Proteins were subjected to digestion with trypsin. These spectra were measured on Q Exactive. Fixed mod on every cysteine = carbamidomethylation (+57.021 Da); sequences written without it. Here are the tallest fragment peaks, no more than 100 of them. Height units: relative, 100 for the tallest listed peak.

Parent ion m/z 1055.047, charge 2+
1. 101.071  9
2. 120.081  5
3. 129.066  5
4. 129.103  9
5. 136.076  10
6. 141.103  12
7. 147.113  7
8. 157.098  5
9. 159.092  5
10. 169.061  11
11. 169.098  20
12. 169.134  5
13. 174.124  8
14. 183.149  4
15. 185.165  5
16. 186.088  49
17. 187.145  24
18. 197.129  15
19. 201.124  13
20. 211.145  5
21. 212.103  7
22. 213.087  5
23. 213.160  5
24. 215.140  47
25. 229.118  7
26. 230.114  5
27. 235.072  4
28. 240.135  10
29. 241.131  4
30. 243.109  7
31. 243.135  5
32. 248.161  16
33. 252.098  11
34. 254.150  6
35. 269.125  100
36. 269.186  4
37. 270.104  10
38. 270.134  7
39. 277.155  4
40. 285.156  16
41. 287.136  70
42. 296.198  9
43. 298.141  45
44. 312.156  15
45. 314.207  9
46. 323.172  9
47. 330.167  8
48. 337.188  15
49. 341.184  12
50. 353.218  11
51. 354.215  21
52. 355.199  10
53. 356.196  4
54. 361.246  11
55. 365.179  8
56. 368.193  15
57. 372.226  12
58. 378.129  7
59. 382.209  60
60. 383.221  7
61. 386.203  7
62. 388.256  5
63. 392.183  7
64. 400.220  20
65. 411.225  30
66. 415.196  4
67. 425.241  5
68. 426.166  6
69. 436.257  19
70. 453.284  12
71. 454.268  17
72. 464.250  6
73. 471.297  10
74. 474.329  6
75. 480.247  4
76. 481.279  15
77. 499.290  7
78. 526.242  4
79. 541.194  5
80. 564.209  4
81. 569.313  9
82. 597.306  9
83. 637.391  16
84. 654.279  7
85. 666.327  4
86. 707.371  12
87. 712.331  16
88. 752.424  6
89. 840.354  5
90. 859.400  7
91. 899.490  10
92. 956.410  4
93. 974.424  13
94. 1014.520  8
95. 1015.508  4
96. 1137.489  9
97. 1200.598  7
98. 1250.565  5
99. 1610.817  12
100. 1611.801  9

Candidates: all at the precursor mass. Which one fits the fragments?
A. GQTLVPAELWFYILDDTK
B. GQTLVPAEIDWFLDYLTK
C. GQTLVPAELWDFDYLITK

Choice C, GQTLVPAELWDFDYLITK.

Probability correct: 99%
Fragment assignments:
immonium Q 101.07
immonium F 120.08
y1-H2O 129.10
immonium Y 136.08
y1 147.11
immonium W 159.09
b2-NH3 169.06
b2 186.09
y2 248.16
b3-H2O 269.13
b3 287.14
TLV-H2O internal 296.20
PAE internal 298.14
TLV internal 314.21
y3 361.25
a4 372.23
DFD internal 378.13
b4-H2O 382.21
DYL internal 392.18
b4 400.22
PAEL internal 411.23
LWD internal 415.20
FDY internal 426.17
a5 471.30
y4 474.33
b5-H2O 481.28
b5 499.29
DFDY internal 541.19
WDFD internal 564.21
PAELW internal 597.31
y5 637.39
PAELWD internal 712.33
y6 752.42
y7 899.49
y8 1014.52
y9 1200.60
y13 1610.82